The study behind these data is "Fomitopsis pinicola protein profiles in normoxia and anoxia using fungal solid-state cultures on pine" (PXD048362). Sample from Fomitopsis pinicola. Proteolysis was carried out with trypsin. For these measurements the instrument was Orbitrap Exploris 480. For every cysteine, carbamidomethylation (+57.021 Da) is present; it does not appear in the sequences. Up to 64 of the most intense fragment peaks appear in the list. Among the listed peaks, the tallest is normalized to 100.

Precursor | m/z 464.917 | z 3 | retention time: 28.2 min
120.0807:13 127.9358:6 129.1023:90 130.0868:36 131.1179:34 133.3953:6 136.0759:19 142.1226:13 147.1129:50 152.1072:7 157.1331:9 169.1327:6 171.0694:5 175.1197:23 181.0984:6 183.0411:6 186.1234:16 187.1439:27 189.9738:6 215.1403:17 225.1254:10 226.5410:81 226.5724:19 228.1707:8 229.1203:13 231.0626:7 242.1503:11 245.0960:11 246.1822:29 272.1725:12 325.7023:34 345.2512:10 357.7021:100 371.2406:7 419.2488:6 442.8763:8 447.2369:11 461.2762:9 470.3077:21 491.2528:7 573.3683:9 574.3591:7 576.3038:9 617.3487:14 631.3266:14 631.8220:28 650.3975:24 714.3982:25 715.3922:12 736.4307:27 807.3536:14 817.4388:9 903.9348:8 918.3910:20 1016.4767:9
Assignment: LQDDGKYEVVVK
Estimated probability: 0.99
Modified residues: none
Elemental formula: C62H101N15O21
Theoretical neutral mass: 1391.7296 Da
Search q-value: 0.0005
From protein: FAD/NAD-binding domain-containing protein (FOMPIDRAFT_161661, S8FBB3)
Position in protein: 310-321
Order not shown by the fragments: L1-Q2, G5-K6, E8-V9
Interpreted peaks: 129.1023 -> y1-18 | 147.1129 -> y1 | 130.0868 -> y1-17 | 246.1822 -> y2 | 631.8220 -> y11-17(2+) | 736.4307 -> y6 | 136.0759 -> immonium Y | 631.3266 -> y11-18(2+) | 242.1503 -> b2 | 345.2512 -> y3 | 225.1254 -> b2-17 | 576.3038 -> y10(2+) | 461.2762 -> y8(2+) | 573.3683 -> y5 | 228.1707 -> y2-18 | 491.2528 -> internal YEVV